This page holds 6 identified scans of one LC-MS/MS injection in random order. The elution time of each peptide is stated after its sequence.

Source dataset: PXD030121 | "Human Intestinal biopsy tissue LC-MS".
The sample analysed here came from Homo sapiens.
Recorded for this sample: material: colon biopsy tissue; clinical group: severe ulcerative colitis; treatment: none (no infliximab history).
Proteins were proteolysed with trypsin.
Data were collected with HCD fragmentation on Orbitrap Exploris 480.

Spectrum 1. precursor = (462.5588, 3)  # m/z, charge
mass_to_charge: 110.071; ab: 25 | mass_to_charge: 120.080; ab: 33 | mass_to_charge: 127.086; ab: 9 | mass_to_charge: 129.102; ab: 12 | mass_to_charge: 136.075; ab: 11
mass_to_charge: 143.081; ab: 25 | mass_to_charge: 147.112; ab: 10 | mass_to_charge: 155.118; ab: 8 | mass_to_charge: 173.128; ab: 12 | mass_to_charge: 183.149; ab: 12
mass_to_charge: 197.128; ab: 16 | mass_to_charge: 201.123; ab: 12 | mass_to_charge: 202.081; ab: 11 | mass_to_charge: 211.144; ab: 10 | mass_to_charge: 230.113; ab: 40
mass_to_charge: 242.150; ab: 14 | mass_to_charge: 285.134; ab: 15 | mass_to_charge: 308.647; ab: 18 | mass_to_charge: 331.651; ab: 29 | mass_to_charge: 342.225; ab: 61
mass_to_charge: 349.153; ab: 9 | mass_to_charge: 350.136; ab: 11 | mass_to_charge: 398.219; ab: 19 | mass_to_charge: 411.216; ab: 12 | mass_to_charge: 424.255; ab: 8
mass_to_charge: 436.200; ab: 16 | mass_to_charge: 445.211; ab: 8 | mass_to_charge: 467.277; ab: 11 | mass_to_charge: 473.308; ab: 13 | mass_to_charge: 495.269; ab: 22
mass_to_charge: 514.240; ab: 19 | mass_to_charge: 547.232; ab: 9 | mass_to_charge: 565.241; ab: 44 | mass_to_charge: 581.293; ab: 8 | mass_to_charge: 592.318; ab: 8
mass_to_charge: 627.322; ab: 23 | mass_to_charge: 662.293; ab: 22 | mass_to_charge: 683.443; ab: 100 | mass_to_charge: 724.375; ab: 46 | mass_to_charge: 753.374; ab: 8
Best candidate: C[Carbamidomethyl]KFEPPLFHPN, 0.99
Fragment ions:
imm. H 110.071
imm. F 120.080
y2 230.113
b5²⁺ 331.651
LFH internal 398.219
y7²⁺ 411.216
b3 436.200
PLFH internal 495.269
y4 514.240
b4-H2O 547.232
b4 565.241
PPLFH internal 592.318
y5 627.322
b5 662.293
y6 724.375
Eluted at 44.2 min

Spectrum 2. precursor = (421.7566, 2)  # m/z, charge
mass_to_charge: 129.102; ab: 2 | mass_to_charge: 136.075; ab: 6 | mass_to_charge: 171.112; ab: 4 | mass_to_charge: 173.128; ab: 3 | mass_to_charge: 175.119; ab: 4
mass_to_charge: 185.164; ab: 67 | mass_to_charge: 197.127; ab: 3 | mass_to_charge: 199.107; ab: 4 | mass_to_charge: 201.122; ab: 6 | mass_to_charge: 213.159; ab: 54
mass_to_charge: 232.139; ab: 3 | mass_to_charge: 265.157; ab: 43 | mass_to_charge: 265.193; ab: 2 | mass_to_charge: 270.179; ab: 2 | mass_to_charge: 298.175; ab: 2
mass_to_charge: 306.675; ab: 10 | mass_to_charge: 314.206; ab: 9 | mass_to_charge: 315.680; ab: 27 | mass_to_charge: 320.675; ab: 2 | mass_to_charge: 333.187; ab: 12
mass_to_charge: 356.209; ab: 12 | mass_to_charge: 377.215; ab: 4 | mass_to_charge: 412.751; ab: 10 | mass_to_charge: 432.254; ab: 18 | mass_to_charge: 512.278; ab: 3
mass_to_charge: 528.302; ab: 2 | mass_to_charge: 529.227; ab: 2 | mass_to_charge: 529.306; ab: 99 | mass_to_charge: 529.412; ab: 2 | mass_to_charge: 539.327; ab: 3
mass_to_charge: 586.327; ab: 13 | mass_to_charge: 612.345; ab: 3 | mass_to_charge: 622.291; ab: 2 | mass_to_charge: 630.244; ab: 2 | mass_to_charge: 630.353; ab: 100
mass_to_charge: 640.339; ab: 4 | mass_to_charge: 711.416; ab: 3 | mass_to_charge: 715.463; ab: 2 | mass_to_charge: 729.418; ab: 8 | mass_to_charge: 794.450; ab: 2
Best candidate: LVTPVTGR, 0.99
Fragment ions:
TP-CO internal 171.112
VT-CO internal 173.128
y1 175.119
a2 185.164
PV internal 197.127
TP internal 199.107
VT internal 201.122
b2 213.159
y2 232.139
y5²⁺ 265.157
VTP internal 298.175
y6-H2O²⁺ 306.675
b3 314.206
y6²⁺ 315.680
y3 333.187
y7-H2O²⁺ 356.209
precursor-H2O²⁺ 412.751
y4 432.254
y5-NH3 512.278
y5 529.306
y6-H2O 612.345
y6 630.353
y7-H2O 711.416
y7 729.418
Eluted at 18.7 min

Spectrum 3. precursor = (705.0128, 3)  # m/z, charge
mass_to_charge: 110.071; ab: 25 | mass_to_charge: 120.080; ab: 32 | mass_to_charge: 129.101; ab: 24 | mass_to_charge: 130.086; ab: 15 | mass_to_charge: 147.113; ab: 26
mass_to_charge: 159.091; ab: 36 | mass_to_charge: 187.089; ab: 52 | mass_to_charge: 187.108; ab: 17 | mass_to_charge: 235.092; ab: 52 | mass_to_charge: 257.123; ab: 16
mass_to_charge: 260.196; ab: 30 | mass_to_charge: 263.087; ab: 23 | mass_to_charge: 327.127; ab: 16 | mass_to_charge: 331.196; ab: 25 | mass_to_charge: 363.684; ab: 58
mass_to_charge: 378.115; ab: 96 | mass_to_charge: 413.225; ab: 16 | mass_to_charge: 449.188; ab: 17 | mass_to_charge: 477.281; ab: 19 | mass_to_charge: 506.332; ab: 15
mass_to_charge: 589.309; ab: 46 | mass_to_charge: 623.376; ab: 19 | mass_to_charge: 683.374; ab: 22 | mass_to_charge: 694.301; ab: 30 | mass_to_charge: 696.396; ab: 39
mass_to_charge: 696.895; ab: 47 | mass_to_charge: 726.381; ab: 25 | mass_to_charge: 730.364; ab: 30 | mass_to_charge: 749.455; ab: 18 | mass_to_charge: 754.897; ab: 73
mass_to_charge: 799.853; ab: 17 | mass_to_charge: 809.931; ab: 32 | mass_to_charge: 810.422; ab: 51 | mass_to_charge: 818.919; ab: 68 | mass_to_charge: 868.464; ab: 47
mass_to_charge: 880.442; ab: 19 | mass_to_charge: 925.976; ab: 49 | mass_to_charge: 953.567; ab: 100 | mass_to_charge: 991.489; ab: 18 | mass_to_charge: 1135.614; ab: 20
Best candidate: MMDVQGSTQDSAIKDFVLK, 0.99
Fragment ions:
imm. F 120.080
y1-H2O 129.101
y1-NH3 130.086
y1 147.113
a2 235.092
y2 260.196
b2 263.087
b3 378.115
y4 506.332
y13²⁺ 726.381
y6 749.455
y14²⁺ 754.897
y15-H2O²⁺ 809.931
y15-NH3²⁺ 810.422
y15²⁺ 818.919
y16²⁺ 868.464
y17²⁺ 925.976
y18²⁺ 991.489
y10 1135.614
Eluted at 60.0 min

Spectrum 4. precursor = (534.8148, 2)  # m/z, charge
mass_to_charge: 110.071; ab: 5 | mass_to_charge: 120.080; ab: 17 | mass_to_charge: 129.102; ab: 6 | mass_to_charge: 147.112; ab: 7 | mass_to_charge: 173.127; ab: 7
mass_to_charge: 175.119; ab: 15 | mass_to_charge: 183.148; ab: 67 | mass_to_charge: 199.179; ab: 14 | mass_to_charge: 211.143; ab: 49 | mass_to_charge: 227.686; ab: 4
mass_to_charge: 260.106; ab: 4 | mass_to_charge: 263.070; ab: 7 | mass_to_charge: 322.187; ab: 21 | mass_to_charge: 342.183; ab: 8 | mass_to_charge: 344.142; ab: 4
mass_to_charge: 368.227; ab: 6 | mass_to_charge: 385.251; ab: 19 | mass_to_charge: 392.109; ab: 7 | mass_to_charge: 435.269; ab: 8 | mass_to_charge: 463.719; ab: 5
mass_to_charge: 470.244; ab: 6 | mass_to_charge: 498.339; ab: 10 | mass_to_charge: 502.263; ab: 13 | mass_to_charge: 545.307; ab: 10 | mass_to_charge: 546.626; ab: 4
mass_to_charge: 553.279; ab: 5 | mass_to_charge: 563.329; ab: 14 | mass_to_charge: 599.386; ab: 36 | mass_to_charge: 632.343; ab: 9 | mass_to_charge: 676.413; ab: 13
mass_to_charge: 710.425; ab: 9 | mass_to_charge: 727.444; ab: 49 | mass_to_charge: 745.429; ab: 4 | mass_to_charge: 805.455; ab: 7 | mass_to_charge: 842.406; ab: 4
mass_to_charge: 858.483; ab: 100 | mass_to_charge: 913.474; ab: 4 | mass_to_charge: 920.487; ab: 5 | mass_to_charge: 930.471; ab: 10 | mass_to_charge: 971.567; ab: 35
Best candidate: PLMQTLPLR, 0.99
Fragment ions:
y1 175.119
a2 183.148
b2 211.143
MQ internal 260.106
b3 342.183
y3-NH3 368.227
y3 385.251
b4 470.244
y4 498.339
b5-H2O 553.279
y5 599.386
y6 727.444
y7 858.483
y8 971.567
Eluted at 53.2 min

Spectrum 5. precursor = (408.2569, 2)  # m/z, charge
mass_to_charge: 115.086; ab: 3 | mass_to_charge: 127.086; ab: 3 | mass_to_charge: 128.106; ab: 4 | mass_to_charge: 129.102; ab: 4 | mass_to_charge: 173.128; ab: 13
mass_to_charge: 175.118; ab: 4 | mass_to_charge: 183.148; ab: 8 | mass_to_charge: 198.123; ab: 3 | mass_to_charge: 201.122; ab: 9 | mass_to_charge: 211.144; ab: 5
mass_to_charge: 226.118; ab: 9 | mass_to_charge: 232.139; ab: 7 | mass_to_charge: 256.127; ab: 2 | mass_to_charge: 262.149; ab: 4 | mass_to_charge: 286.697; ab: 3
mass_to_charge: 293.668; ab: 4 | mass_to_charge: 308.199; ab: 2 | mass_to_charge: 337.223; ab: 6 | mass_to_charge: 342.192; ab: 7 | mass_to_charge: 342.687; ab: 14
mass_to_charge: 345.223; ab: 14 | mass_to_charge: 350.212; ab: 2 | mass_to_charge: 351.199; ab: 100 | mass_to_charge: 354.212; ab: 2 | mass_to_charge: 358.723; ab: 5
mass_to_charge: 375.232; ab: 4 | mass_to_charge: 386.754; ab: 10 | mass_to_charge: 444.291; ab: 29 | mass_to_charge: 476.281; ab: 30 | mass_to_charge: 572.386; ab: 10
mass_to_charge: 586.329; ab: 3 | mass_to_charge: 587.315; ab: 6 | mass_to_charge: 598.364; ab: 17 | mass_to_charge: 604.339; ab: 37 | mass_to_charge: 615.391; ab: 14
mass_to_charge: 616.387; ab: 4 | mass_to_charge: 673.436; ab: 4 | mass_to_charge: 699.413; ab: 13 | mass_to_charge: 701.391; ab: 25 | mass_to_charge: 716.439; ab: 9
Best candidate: VTK[Carbamyl]VLGR, 0.90
Fragment ions:
a2 173.128
y1 175.118
b2 201.122
y2 232.139
y5²⁺ 308.199
y3 345.223
y6-NH3²⁺ 350.212
b3-H2O 354.212
y6²⁺ 358.723
y4 444.291
y5-NH3 598.364
y5 615.391
y6-NH3 699.413
y6 716.439
Eluted at 14.9 min

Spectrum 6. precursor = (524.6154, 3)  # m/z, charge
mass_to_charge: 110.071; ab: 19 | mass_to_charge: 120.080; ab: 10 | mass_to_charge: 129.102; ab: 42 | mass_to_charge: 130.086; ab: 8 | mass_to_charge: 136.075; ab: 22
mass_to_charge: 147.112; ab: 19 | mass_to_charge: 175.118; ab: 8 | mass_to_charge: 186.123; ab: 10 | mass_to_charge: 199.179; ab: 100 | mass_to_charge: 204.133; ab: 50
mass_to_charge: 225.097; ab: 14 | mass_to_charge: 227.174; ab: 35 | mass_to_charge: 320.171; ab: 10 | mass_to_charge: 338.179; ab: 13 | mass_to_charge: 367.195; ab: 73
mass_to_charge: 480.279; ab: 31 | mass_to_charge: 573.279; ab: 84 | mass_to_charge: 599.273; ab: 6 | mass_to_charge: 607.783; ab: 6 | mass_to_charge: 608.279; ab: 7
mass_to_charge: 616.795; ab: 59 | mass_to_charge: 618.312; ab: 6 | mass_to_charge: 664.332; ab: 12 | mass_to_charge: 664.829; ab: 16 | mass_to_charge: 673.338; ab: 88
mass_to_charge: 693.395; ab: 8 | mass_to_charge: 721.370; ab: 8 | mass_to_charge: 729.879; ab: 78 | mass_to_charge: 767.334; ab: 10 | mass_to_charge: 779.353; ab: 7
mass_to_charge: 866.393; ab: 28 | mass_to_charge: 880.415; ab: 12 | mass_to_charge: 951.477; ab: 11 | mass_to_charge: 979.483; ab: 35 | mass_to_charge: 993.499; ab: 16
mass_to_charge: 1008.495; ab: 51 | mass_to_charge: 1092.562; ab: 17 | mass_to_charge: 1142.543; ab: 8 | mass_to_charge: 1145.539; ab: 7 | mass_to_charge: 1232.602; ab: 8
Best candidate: ILLSHGEENVIYGK, 0.99
Fragment ions:
imm. H 110.071
y1-H2O 129.102
y1-NH3 130.086
imm. Y 136.075
y1 147.112
y2-H2O 186.123
a2 199.179
y2 204.133
SH internal 225.097
b2 227.174
LSH-H2O internal 320.171
LSH internal 338.179
y3 367.195
y4 480.279
y10²⁺ 573.279
y11-NH3²⁺ 608.279
y11²⁺ 616.795
y12-H2O²⁺ 664.332
y12-NH3²⁺ 664.829
y12²⁺ 673.338
y6 693.395
y13-NH3²⁺ 721.370
y13²⁺ 729.879
y8 951.477
b9 993.499
y9 1008.495
b10 1092.562
Eluted at 34.9 min